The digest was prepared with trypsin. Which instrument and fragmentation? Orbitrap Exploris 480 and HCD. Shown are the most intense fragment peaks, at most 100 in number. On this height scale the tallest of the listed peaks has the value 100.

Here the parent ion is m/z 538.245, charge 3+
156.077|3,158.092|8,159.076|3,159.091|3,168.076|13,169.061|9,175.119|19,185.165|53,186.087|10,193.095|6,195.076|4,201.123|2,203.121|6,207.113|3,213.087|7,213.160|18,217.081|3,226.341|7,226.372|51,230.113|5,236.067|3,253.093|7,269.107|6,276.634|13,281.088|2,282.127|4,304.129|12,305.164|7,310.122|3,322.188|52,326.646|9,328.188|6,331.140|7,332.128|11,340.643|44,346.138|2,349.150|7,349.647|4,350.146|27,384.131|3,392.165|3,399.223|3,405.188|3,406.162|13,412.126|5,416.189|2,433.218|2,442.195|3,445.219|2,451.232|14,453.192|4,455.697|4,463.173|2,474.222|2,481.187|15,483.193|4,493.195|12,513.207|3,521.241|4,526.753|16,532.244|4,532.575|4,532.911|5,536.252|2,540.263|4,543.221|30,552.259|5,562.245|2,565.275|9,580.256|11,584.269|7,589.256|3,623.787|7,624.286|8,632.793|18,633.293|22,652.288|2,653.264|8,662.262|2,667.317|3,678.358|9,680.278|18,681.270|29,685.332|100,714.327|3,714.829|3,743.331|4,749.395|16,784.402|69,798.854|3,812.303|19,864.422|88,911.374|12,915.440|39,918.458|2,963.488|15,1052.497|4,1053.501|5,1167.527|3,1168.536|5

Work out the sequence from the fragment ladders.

Precursor m/z = 538.245, charge = 3+, neutral mass = 1611.713 Da.

y-ion series, C-terminus onward, starting at 19.018 (water plus a proton):
y1 175.119: +156.101 = R
y2 322.188: +147.069 = F
y3 451.232: +129.044 = E
y5 685.332: +234.100 = a gap that may be A + Y, or F + S, or H + P (this step gives no order)
y6 784.402: +99.070 = V
y7 915.440: +131.038 = M
y8 1052.497: +137.057 = H
y9 1167.527: +115.030 = D
What remains between the final y ion and the whole peptide (MH+)? 445.19 = an open gap

b ions: N-terminus first, starting mass one proton (1.007):
b2 186.087: +185.080 = a gap that may be A + N, or G + Q (this step gives no order)
b3 349.150: +163.063 = Y

Joining the ladders at b 349.150 and y 1167.527: 97.05 = P

These steps get as far as [gap 185.080]YPDHMV[gap 234.100]EFR, leaving the gaps open.

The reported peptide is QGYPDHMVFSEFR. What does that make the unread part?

Gap 185.080 -> QG (185.080)
Gap 234.100 -> FS (234.100)
Total: 1611.714 Da calculated, 1611.713 Da from the precursor.

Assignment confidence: 99%
Labelled peaks: 158.092 (a2) | 168.076 (b2-H2O) | 169.061 (b2-NH3) | 175.119 (y1) | 186.087 (b2) | 213.087 (internal PD) | 217.081 (internal SE) | 253.093 (internal DH) | 269.107 (internal HM) | 305.164 (y2-NH3) | 322.188 (y2) | 331.140 (b3-H2O) | 332.128 (b3-NH3) | 340.643 (b6-H2O^2) | 349.150 (b3) | 349.647 (b6^2) | 350.146 (internal PDH) | 384.131 (internal DHM) | 406.162 (b7-H2O^2) | 433.218 (y3-H2O) | 451.232 (y3) | 455.697 (b8-H2O^2) | 481.187 (internal PDHM) | 513.207 (internal YPDH) | 521.241 (y4-NH3) | 526.753 (y8^2) | 532.244 (precursor-H2O^3) | 532.575 (precursor-NH3^3) | 532.911 (precursor-NH3^3 isotope) | 543.221 (b5-H2O) | 580.256 (internal PDHMV) | 584.269 (y9^2) | 623.787 (y10-H2O^2) | 624.286 (y10-H2O^2 isotope) | 632.793 (y10^2) | 633.293 (y10^2 isotope) | 667.317 (y5-H2O) | 680.278 (b6-H2O) | 681.270 (b6-NH3) | 685.332 (y5) | 714.327 (y11^2) | 714.829 (y11^2 isotope) | 784.402 (y6) | 812.303 (b7-NH3) | 911.374 (b8-NH3) | 915.440 (y7) | 1052.497 (y8) | 1053.501 (y8 isotope) | 1167.527 (y9)
Another precursor seems to contribute: IVDALNEFR, 2+, precursor 538.79. Ions: 213.160 (b2) | 328.188 (b3) | 399.223 (b4) | 565.275 (y4) | 678.358 (y5) | 749.395 (y6) | 864.422 (y7) | 963.488 (y8)